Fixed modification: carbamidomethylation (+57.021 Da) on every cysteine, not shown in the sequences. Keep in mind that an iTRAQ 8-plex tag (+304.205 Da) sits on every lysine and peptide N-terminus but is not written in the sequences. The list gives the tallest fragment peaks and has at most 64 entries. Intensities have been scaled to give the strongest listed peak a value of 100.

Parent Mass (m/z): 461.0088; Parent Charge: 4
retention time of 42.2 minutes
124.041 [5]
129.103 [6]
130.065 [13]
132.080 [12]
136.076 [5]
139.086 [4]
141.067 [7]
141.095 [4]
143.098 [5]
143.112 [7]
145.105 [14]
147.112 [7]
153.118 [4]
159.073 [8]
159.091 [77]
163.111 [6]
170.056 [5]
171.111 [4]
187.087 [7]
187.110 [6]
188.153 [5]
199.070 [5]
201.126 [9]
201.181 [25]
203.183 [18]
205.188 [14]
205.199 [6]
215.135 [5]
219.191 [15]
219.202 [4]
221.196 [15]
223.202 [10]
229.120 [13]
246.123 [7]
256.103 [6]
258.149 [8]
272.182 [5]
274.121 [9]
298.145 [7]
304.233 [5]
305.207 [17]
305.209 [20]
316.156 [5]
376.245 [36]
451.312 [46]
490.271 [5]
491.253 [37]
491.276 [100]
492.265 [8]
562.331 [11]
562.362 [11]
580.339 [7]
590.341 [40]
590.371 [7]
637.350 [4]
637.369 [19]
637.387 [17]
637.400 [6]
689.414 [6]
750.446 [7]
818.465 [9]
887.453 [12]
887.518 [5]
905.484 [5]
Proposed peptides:
1) ADVVESWIGEK (99%)
Modified residues: only the fixed ones | Chemical formula: C69[13C]14H133N19[15N]2O25 | Bonds covered: 8 of 10 | Taxon: Felis catus | Observed mass: 1840.006 Da | Stretches of unproven order: W7-I8, G9-E10
Peak labels: 159.09: imm W, 171.11: int IG, 305.21: tag ion, 376.25: b1, 451.31: y1, 491.28: b2, 590.34: b3, 637.39: y3, 689.41: b4, 818.47: b5, 905.48: b6

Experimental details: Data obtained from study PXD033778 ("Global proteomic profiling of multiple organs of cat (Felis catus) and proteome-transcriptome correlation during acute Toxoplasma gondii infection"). Sample species: Felis catus. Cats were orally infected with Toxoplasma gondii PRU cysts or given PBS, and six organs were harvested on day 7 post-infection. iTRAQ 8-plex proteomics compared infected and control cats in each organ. Sample conditions: time: 7 days post-infection. Proteins were cut into peptides with trypsin. These spectra were measured on TripleTOF 5600.